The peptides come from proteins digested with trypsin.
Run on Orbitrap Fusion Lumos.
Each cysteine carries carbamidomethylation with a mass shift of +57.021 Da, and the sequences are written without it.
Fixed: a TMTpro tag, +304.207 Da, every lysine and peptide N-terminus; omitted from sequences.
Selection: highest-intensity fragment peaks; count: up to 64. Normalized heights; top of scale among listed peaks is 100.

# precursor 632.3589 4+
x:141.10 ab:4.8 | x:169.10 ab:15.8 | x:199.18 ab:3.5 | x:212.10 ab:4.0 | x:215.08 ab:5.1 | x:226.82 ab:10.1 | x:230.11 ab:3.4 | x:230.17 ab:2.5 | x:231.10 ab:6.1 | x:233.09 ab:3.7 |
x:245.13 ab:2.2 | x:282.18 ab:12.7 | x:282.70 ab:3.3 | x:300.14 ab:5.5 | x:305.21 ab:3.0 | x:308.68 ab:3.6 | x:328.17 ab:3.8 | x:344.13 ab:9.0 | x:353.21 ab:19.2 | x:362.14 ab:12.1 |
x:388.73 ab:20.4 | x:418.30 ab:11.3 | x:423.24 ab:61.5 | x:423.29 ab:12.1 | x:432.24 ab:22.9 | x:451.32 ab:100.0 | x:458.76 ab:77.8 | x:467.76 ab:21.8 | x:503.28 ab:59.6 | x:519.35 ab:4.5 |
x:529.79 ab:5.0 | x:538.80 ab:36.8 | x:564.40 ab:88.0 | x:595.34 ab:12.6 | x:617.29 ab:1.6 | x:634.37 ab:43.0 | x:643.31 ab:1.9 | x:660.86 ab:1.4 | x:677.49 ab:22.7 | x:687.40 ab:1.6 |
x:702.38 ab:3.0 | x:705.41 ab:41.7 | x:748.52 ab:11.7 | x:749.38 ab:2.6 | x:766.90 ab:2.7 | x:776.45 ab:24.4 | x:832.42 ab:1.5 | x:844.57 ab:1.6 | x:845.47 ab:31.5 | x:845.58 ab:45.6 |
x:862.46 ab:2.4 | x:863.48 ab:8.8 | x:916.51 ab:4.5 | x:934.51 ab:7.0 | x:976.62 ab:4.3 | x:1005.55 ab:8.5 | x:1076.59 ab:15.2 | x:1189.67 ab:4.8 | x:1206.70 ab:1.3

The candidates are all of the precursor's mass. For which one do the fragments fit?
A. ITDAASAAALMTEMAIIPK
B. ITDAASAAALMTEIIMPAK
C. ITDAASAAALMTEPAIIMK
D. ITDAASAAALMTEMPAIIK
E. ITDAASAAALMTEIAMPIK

(D)

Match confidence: near certain, 99%
Marked peaks: internal PA-CO (141.10), internal PA (169.10), internal AAS-H2O (212.10), internal MT-H2O (215.08), internal AAS (230.11), internal TE (231.10), internal MT (233.09), internal LM (245.13), internal PAI (282.18), y2²⁺ (282.70), internal MPA (300.14), whole tag (305.21), internal MTE-H2O (344.13), internal MTE (362.14), b1 (418.30), y5²⁺ (423.29), y1 (451.32), b2 (519.35), y2 (564.40), y8-NH3²⁺ (595.34), b3 (634.37), y9-NH3²⁺ (660.86), y3 (677.49), b4-H2O (687.40), b4 (705.41), y4 (748.52), b5 (776.45), b6-H2O (845.47), y5 (845.58), b6 (863.48), b7-H2O (916.51), b7 (934.51), y6 (976.62), b8 (1005.55), b9 (1076.59), b10 (1189.67), y8 (1206.70)